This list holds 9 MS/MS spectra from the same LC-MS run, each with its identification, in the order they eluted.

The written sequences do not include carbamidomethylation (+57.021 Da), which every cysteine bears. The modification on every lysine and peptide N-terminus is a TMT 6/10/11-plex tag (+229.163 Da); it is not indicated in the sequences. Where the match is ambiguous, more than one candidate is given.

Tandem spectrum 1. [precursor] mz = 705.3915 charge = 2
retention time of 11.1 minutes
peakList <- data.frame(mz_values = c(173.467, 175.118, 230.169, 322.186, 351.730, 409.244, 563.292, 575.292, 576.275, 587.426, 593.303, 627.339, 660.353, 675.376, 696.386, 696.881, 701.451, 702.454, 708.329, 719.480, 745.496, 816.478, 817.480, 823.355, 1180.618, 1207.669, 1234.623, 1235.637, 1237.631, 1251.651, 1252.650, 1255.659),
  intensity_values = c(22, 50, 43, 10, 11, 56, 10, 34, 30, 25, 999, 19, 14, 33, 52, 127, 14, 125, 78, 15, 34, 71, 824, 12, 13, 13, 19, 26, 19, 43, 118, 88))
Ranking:
* KDDPSSFR - 99%
Precursor error: -2.3 ppm
Share of listed intensity explained: 79%
Taxon: Chaetomium thermophilum
Measured neutral mass: 1408.768 Da
Assigned peaks: {"y1": 175.118, "y2": 322.186, "y5": 593.303, "y6": 708.329, "y7": 823.355, "b1": 587.426, "b2": 702.454, "b3": 817.480, "y5-H2O": 575.292, "y5-NH3": 576.275, "p-H2O++": 696.386, "p-NH3++": 696.881, "tag ion": 230.169}

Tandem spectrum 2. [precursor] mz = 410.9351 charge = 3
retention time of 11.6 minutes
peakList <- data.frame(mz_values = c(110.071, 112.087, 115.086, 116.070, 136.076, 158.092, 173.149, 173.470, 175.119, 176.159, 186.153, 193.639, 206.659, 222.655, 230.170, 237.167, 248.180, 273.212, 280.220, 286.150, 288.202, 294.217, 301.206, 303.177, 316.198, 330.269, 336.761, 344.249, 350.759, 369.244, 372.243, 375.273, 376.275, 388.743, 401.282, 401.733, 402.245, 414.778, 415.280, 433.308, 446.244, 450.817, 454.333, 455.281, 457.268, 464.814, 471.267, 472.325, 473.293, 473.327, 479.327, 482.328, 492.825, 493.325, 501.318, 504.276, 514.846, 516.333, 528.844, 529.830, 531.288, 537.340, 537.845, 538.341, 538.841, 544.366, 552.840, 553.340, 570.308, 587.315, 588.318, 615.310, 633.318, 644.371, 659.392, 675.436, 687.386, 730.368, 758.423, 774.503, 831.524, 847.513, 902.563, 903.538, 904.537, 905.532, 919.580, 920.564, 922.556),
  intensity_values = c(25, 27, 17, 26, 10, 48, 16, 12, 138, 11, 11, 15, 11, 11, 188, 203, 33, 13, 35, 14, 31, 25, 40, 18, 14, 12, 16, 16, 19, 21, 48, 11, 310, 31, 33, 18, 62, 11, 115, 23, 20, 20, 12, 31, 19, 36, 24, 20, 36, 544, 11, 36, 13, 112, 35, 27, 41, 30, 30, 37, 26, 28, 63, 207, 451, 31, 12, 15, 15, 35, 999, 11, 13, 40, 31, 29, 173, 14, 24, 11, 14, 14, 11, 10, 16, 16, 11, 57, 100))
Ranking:
* KLEVGAR - 90%
Precursor error: -2.2 ppm
Share of listed intensity explained: 17%
Taxon: Chaetomium thermophilum
Measured neutral mass: 1229.783 Da
Assigned peaks: {"y1": 175.119, "y3": 303.177, "y4": 402.245, "y5": 531.288, "y6": 644.371, "b1++": 294.217, "b2++": 350.759, "b3++": 415.280, "b4++": 464.814, "b5++": 493.325, "b6++": 528.844, "y1-NH3": 158.092, "y3-NH3": 286.150, "imm. R-NH3": 112.087, "tag ion": 230.170}

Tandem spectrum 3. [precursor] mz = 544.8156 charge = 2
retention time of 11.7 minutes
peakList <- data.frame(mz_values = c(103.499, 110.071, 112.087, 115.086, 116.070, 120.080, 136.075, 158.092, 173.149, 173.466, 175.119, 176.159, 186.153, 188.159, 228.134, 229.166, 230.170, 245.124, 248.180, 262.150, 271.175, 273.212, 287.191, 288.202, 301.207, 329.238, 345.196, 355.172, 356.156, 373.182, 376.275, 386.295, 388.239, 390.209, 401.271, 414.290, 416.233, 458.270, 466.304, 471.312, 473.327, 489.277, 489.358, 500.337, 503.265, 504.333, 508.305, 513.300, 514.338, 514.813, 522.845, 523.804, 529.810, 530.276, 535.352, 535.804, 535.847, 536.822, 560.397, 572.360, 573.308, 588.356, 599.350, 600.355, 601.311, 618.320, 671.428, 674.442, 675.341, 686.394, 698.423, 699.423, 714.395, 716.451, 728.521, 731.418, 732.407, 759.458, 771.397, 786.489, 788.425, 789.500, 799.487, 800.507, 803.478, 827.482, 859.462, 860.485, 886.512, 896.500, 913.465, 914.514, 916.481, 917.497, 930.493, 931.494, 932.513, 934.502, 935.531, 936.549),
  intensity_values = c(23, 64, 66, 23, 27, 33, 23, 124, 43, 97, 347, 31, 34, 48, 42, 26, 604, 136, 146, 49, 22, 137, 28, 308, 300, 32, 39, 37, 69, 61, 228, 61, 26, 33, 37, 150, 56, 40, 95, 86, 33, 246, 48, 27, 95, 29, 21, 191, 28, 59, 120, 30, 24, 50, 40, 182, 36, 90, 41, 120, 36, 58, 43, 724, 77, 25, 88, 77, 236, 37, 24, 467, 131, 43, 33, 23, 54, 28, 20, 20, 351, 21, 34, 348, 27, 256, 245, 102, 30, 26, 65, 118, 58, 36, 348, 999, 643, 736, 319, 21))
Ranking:
* ALGEVQSR - 99%
Precursor error: -2.0 ppm
Share of listed intensity explained: 40%
Taxon: Chaetomium thermophilum
Measured neutral mass: 1087.617 Da
Assigned peaks: {"y1": 175.119, "y2": 262.150, "y3": 390.209, "y4": 489.277, "y5": 618.320, "y6": 675.341, "y7": 788.425, "b1": 301.207, "b2": 414.290, "b3": 471.312, "b4": 600.355, "b5": 699.423, "b6": 827.482, "b7": 914.514, "y1-NH3": 158.092, "y2-NH3": 245.124, "y3-NH3": 373.182, "y7-NH3": 771.397, "b7-H2O": 896.500, "a1": 273.212, "a2": 386.295, "a4": 572.360, "a5": 671.428, "a6": 799.487, "a7": 886.512, "imm. R-NH3": 112.087, "tag ion": 230.170}

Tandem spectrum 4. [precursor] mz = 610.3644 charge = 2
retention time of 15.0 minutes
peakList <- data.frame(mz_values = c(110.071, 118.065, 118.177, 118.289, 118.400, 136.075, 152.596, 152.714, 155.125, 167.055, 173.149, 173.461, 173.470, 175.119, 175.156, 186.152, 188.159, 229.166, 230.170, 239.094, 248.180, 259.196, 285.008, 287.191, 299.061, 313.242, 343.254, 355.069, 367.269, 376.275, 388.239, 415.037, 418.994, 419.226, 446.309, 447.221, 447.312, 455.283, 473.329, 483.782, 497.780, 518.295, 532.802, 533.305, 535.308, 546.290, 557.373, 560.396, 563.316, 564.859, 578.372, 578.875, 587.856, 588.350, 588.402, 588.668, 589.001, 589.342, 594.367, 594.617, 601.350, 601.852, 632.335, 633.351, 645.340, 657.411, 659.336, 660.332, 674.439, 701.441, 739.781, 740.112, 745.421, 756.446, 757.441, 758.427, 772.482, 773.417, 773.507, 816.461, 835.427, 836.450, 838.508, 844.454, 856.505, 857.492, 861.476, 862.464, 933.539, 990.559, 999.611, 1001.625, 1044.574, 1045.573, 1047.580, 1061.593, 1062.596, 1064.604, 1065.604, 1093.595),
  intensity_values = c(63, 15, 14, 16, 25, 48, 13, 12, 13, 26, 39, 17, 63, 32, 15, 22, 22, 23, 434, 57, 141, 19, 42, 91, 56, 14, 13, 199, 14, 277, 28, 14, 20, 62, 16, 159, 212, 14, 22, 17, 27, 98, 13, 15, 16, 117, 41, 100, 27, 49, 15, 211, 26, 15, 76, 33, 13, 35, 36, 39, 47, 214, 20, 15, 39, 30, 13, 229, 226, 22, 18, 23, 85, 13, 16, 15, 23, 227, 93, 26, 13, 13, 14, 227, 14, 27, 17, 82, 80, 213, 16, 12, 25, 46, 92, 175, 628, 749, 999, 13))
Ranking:
* GCVNLAK - 99%
Precursor error: -1.5 ppm
Share of listed intensity explained: 37%
Taxon: Chaetomium thermophilum
Measured neutral mass: 1218.714 Da
Assigned peaks: {"y1": 376.275, "y2": 447.312, "y3": 560.396, "y4": 674.439, "y5": 773.507, "y6": 933.539, "b1": 287.191, "b2": 447.221, "b3": 546.290, "b4": 660.332, "b5": 773.417, "b6": 844.454, "y4-NH3": 657.411, "a1": 259.196, "a2": 419.226, "a3": 518.295, "a4": 632.335, "a5": 745.421, "a6": 816.461, "p-NH3++": 601.852, "tag ion": 230.170}

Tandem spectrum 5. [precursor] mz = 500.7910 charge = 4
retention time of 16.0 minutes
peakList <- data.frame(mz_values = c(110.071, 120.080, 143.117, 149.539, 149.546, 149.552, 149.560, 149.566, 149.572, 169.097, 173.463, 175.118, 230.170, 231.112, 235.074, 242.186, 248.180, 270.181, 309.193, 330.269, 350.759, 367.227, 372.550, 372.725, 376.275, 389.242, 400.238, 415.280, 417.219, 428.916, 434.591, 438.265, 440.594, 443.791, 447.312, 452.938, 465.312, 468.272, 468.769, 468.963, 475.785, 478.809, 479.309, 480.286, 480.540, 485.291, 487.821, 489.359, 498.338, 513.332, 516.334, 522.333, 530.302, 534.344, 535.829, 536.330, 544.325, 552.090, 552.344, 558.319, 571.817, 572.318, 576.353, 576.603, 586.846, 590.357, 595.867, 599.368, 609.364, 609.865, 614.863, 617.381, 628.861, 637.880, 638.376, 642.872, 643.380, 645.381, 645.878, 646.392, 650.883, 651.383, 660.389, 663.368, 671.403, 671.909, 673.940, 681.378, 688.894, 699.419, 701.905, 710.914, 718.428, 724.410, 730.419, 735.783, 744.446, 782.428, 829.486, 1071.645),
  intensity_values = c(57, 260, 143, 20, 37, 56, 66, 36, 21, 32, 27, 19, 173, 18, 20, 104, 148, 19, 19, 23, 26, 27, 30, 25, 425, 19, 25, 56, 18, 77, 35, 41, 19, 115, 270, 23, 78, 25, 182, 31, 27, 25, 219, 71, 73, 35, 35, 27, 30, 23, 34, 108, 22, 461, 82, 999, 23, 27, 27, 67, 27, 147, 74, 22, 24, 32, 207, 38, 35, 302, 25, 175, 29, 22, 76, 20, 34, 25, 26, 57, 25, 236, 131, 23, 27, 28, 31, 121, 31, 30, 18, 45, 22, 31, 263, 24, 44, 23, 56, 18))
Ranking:
* IKEGANFTM(ox)SAK - 99%
Precursor error: -1.6 ppm
Share of listed intensity explained: 52%
Taxon: Chaetomium thermophilum
Measured neutral mass: 1999.135 Da
Assigned peaks: {"y1": 376.275, "y2": 447.312, "y3": 534.344, "y4": 681.378, "y5": 782.428, "b2++": 350.759, "b3++": 415.280, "b4++": 443.791, "b5++": 479.309, "b6": 1071.645, "b6++": 536.330, "b7++": 609.865, "b8++": 660.389, "y3-H2O": 516.334, "y4-CH4SO": 617.381, "y4-H2O": 663.368, "y5-CH4SO": 718.428, "b8-H2O++": 651.383, "M(ox)S internal": 235.074, "KEG internal": 544.325, "imm. F": 120.080, "tag ion": 230.170}

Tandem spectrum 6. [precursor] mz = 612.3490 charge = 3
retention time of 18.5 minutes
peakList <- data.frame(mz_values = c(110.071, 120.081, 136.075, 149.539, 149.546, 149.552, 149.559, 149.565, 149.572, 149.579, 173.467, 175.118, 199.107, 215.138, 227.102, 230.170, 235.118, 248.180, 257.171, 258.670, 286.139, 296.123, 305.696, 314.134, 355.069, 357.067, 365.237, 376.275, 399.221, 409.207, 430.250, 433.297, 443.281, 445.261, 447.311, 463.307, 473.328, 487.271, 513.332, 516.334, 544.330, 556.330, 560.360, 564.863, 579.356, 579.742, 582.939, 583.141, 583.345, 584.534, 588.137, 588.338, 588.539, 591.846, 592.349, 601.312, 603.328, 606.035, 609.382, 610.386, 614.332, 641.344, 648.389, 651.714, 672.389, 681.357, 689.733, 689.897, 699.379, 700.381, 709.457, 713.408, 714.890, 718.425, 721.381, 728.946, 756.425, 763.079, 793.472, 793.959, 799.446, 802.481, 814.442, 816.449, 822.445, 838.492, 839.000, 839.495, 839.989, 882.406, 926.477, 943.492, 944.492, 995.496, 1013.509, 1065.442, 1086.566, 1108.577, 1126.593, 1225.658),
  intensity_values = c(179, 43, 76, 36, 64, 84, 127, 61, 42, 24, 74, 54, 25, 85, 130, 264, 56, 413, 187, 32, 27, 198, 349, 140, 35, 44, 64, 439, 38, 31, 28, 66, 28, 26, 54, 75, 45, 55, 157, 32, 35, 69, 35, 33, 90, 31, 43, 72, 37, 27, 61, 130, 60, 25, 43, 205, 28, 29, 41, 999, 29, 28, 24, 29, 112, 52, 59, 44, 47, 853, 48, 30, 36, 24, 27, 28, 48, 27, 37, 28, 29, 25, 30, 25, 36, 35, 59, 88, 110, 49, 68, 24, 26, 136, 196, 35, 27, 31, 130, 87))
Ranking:
* AEGNVPESLVPHK - 99%
Precursor error: -5.6 ppm
Share of listed intensity explained: 57%
Taxon: Chaetomium thermophilum
Measured neutral mass: 1834.025 Da
Assigned peaks: {"y1": 376.275, "y2": 513.332, "y2++": 257.171, "y3": 610.386, "y3++": 305.696, "y4": 709.457, "b2": 430.250, "b3": 487.271, "b4": 601.312, "b5": 700.381, "b7": 926.477, "b8": 1013.509, "b9": 1126.593, "b10": 1225.658, "b8-H2O": 995.496, "b9-H2O": 1108.577, "b12-H2O++": 721.381, "a5": 672.389, "PE-CO internal": 199.107, "PE internal": 227.102, "PH internal": 235.118, "PES-H2O internal": 296.123, "PES internal": 314.134, "imm. H": 110.071, "tag ion": 230.170}

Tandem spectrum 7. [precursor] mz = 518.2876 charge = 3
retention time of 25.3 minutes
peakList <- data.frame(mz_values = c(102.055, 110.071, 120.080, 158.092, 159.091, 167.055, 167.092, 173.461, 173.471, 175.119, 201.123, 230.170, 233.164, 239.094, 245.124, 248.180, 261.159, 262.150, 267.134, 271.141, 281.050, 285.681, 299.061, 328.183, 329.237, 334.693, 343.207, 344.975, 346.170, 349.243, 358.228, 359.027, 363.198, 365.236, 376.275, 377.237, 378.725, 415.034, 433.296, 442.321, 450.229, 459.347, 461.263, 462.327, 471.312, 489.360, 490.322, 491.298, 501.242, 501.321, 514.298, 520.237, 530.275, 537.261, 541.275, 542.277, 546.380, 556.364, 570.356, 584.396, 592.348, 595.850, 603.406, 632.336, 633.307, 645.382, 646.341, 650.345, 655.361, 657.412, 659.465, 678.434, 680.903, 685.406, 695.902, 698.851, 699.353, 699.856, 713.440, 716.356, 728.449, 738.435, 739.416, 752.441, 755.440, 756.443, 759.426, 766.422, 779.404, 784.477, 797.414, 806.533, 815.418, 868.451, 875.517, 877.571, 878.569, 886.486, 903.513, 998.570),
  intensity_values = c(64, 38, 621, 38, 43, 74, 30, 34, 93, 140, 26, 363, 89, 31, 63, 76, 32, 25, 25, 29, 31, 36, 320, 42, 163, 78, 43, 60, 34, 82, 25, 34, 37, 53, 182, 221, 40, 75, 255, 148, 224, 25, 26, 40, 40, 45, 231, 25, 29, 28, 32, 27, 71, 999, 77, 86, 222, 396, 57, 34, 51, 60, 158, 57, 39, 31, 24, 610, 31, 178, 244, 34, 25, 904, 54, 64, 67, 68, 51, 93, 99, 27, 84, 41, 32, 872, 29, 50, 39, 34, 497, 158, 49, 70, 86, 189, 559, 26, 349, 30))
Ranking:
* VLNEAFLSSTSR - 99%
Precursor error: -3.2 ppm
Share of listed intensity explained: 58%
Taxon: Chaetomium thermophilum
Measured neutral mass: 1551.841 Da
Assigned peaks: {"y1": 175.119, "y2": 262.150, "y3": 363.198, "y4": 450.229, "y5": 537.261, "y6": 650.345, "y7": 797.414, "y8": 868.451, "b1": 329.237, "b2": 442.321, "b3": 556.364, "b4": 685.406, "b5": 756.443, "b6": 903.513, "y1-NH3": 158.092, "y2-NH3": 245.124, "y3-NH3": 346.170, "y5-NH3": 520.237, "y6-H2O": 632.336, "y7-H2O": 779.404, "b5-H2O": 738.435, "b5-NH3": 739.416, "b6-NH3": 886.486, "a4": 657.412, "a5": 728.449, "a6": 875.517, "LS internal": 201.123, "FL-CO internal": 233.164, "FL internal": 261.159, "imm. E": 102.055, "imm. F": 120.080, "tag ion": 230.170}

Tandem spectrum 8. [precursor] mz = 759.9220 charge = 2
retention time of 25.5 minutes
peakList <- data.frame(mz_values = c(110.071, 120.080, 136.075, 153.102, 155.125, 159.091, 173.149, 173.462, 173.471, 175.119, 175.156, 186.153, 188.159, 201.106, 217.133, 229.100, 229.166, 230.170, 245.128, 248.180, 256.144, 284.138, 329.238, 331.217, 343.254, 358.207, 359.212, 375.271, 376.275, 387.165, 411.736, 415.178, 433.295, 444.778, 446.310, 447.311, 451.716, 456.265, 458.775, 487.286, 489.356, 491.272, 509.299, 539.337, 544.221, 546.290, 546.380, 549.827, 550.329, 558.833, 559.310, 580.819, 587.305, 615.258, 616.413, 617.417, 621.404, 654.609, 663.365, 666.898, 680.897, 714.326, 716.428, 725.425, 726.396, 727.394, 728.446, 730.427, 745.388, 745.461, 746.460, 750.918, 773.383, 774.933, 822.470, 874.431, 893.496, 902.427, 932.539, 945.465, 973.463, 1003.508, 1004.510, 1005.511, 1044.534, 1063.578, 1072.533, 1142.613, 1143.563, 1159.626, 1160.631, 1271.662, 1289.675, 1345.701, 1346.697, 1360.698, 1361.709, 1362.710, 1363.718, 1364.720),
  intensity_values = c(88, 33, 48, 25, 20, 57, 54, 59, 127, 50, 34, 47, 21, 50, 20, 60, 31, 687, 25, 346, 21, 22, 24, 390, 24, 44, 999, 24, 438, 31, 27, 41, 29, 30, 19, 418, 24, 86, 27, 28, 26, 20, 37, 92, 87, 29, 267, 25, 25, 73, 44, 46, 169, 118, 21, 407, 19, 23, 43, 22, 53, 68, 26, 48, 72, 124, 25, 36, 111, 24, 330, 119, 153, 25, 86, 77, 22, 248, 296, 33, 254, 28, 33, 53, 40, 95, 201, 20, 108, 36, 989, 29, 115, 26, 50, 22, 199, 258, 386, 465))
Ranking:
* EPMWEAVAK - 99%
Precursor error: -1.5 ppm
Share of listed intensity explained: 65%
Taxon: Chaetomium thermophilum
Measured neutral mass: 1517.829 Da
Assigned peaks: {"y1": 376.275, "y2": 447.311, "y3": 546.380, "y4": 617.417, "y5": 746.460, "y6": 932.539, "y7": 1063.578, "y8": 1160.631, "y8++": 580.819, "b1": 359.212, "b2": 456.265, "b3": 587.305, "b4": 773.383, "b5": 902.427, "b6": 973.463, "b7": 1072.533, "b8": 1143.563, "y5-H2O": 728.446, "y8-H2O": 1142.613, "a1": 331.217, "a3": 559.310, "a4": 745.388, "a5": 874.431, "a6": 945.465, "a7": 1044.534, "p-H2O++": 750.918, "PM-CO internal": 201.106, "PM internal": 229.100, "WEA internal": 387.165, "PMW internal": 415.178, "PMWE internal": 544.221, "PMWEA internal": 615.258, "PMWEAV internal": 714.326, "imm. W": 159.091, "tag ion": 230.170}

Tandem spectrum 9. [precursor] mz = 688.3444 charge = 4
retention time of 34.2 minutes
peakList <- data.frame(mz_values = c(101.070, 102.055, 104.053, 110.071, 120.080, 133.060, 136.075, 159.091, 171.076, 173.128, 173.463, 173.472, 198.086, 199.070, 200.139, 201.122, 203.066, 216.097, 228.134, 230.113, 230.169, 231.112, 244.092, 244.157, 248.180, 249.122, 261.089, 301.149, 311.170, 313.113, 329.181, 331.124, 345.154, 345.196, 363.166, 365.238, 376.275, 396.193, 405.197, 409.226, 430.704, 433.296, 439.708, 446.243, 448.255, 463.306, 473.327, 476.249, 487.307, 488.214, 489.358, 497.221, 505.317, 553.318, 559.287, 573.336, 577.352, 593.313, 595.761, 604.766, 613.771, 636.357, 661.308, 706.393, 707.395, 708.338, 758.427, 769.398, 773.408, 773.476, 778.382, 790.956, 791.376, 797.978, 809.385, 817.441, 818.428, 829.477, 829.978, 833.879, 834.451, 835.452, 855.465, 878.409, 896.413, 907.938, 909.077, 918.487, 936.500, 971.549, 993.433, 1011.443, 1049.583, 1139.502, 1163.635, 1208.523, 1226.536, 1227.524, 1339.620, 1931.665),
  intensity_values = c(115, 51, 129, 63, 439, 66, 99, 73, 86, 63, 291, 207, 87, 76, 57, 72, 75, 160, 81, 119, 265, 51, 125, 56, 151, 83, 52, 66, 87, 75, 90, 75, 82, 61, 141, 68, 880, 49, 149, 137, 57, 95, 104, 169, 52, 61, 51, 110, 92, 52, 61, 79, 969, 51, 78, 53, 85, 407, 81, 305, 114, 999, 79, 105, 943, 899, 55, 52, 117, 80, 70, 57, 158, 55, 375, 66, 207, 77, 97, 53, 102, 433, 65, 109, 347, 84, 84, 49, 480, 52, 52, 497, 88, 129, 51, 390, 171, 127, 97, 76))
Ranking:
* DTFDTSDQSIFTNLTQAMEK - 99%
Precursor error: -1.4 ppm
Share of listed intensity explained: 74%
Taxon: Chaetomium thermophilum
Measured neutral mass: 2749.348 Da
Assigned peaks: {"y1": 376.275, "y2": 505.317, "y3": 636.357, "y4": 707.395, "y5": 835.452, "y6": 936.500, "y7": 1049.583, "y8": 1163.635, "b1": 345.196, "b2": 446.243, "b3": 593.313, "b4": 708.338, "b5": 809.385, "b6": 896.413, "b7": 1011.443, "b8": 1139.502, "b9": 1226.536, "b10": 1339.620, "y2-H2O": 487.307, "y2-H2O++": 244.157, "y5-H2O": 817.441, "y5-NH3": 818.428, "y5-H2O++": 409.226, "y6-H2O": 918.487, "b5-H2O": 791.376, "b6-H2O": 878.409, "b7-H2O": 993.433, "b9-H2O": 1208.523, "SI-CO internal": 173.128, "QS-H2O internal": 198.086, "NL-CO internal": 200.139, "SI internal": 201.122, "SD internal": 203.066, "QS internal": 216.097, "NL internal": 228.134, "TQ internal": 230.113, "TF-H2O internal": 231.112, "DQ internal": 244.092, "TF internal": 249.122, "ME internal": 261.089, "TQA internal": 301.149, "QSI-H2O internal": 311.170, "SDQ-H2O internal": 313.113, "QSI internal": 329.181, "SDQ internal": 331.124, "FTN-H2O internal": 345.154, "FTN internal": 363.166, "QSIF internal": 476.249, "imm. Q": 101.070, "imm. E": 102.055, "imm. M": 104.053, "imm. F": 120.080, "tag ion": 230.169}

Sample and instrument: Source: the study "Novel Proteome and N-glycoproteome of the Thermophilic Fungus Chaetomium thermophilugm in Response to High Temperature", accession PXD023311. Organism(s): Thermochaetoides thermophila. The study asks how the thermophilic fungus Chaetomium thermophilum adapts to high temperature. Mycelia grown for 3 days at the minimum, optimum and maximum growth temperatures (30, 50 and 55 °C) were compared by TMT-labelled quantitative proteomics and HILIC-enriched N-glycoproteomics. Experimental condition: strain: CGMCC 3.17990; material: mycelium; medium: CCM medium; time: 3 days growth; temperature: 30, 50 and 55 °C mixed in one TMT set; fraction: 17. The digestion used trypsin. MS instrument: Q Exactive Plus | fragmentation: HCD.